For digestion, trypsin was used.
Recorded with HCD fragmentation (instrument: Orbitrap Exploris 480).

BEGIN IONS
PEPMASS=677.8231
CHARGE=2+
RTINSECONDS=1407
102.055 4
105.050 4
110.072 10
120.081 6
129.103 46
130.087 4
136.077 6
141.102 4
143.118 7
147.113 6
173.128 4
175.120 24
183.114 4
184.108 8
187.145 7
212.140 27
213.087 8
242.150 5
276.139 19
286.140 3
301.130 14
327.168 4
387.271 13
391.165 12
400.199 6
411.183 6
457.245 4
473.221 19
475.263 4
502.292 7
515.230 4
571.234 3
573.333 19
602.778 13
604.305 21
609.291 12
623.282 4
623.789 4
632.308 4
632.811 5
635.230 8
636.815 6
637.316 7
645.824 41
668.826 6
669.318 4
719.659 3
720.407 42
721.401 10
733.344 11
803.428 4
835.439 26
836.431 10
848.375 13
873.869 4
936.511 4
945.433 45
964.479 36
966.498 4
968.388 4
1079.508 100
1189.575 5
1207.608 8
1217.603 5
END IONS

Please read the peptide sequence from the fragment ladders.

From precursor m/z 677.8231 and charge 2+, the neutral mass comes to 1353.632 Da.

Series: y; read from: C-terminus; start: water plus a proton (19.018):
y1 175.120: +156.102 = R
y3 387.271: +212.151 = possibly L/I + V
y4 502.292: +115.021 = D
y5 573.333: +71.041 = A
y6 720.407: +147.074 = F
y7 835.439: +115.032 = D
y8 964.479: +129.040 = E
y9 1079.508: +115.029 = D
y10 1207.608: +128.100 = K
From the last y ion to the intact peptide (MH+): 147.03 = M(+15.99)

b series (read from the N-terminus; start 1.007, a proton):
b2 276.139: +275.132 = possibly F + Q, or K + M(+15.99)
b3 391.165: +115.026 = D
b5 635.230: +244.065 = possibly D + E

From these steps alone: M[Oxidation]KDEDFAD[gap 212.151]R.

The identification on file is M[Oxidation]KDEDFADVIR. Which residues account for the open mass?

The gap of 212.151 is VI, calculated 212.152.
Total: 1353.623 Da calculated, 1353.632 Da from the precursor.

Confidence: 0.99
Peak labels:
* 102.055 = immonium E
* 120.081 = immonium F
* 175.120 = y1
* 212.140 = b2-CH4SO
* 276.139 = b2
* 286.140 = int(ADV)
* 327.168 = b3-CH4SO
* 387.271 = y3
* 391.165 = b3
* 502.292 = y4
* 573.333 = y5
* 604.305 = y10^2
* 635.230 = b5
* 645.824 = parent-CH4SO^2
* 668.826 = parent-H2O^2
* 669.318 = parent-NH3^2
* 720.407 = y6
* 835.439 = y7
* 964.479 = y8
* 968.388 = b8
* 1079.508 = y9
* 1189.575 = y10-H2O
* 1207.608 = y10